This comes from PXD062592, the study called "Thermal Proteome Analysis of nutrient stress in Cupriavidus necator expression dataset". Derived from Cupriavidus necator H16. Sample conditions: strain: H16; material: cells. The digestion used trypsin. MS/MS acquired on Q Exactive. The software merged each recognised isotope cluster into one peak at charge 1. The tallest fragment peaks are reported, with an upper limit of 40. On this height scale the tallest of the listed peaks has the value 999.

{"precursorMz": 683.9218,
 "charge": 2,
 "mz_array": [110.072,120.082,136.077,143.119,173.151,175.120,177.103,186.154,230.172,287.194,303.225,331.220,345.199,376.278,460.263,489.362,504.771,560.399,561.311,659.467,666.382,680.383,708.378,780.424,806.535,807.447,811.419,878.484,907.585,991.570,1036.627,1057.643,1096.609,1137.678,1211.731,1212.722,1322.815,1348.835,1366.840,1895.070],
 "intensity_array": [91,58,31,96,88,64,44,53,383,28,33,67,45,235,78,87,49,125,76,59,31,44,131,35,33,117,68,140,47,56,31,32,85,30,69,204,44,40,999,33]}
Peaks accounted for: 1366.840 parent; 230.172 cleaved tag; 376.278 y1; 878.484 b6; 708.378 b4; 560.399 y3; 807.447 b5; 489.362 y2; 460.263 b2; 561.311 b3; 331.220 b1; 659.467 y4; 120.082 immonium F; 991.570 b7; 907.585 y6; 680.383 a4; 806.535 y5; 303.225 a1; 1036.627 y7
Peptide matches:
  (tmt)-TETFVAIK(tmt): high
PTMs: a TMT 6/10/11-plex tag on the N-terminus and a TMT 6/10/11-plex tag on K8 | Observed mass: 1365.829 Da